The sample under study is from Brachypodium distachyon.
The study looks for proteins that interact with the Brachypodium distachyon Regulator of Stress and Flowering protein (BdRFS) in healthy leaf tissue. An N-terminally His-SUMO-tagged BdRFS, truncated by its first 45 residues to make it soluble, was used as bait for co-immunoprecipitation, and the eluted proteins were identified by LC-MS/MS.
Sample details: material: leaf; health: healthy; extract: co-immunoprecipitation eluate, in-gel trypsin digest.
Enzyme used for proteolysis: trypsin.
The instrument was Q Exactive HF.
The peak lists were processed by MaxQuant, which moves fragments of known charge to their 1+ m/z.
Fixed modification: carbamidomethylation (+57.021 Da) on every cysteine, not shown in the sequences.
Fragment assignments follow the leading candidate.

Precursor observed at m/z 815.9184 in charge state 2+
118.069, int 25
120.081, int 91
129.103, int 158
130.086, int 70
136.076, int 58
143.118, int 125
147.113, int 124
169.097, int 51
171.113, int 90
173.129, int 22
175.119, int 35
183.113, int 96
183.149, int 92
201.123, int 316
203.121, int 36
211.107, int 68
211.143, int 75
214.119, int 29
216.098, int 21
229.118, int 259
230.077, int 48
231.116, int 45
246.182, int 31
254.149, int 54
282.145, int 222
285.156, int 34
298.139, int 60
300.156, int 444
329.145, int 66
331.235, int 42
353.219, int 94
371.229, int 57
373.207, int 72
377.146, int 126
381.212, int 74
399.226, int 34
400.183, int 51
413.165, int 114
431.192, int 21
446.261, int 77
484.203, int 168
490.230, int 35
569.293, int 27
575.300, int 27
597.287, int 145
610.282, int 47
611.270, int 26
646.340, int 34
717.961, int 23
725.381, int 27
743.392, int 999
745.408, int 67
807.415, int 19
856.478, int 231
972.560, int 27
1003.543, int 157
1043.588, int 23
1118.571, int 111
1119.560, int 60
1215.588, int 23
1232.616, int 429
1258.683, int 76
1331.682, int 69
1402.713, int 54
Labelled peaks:
147.113  y1
331.235  y3
446.261  y4
575.300  y5
646.340  y6
743.392  y7
856.478  y8
1003.543  y9
1118.571  y10
1232.616  y11
1331.682  y12
1402.713  y13
229.118  b2
300.156  b3
399.226  b4
129.103  y1-H2O
130.086  y1-NH3
725.381  y7-H2O
1215.588  y11-NH3
211.107  b2-H2O
282.145  b3-H2O
381.212  b4-H2O
610.282  b6-H2O
611.270  b6-NH3
201.123  a2
371.229  a4
807.415  prec-NH3(2+)
143.118  VA-CO internal
169.097  PA internal
171.113  VA internal
183.149  LP-CO internal
211.143  LP internal
214.119  VN internal
230.077  ND internal
285.156  AVN internal
298.139  PAE internal
329.145  VND internal
377.146  NDF internal
400.183  AVND internal
413.165  PAED internal
484.203  PAEDA internal
490.230  NDFL internal
597.287  PAEDAI internal
120.081  immonium F
Proposed peptides:
1. EVAVNDFLPAEDAIK: almost certain, 99%
Mods: none | Chemical formula: C73H115N17O25 | Monoisotopic mass: 1629.8250 Da | Precursor mass error: -1.7 ppm | Matched intensity: 86% | Backbone bonds with an ion: 12 of 14 | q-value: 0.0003 | Observed mass: 1629.822 Da | Residues whose order the peaks leave open: E1-V2, A13-I14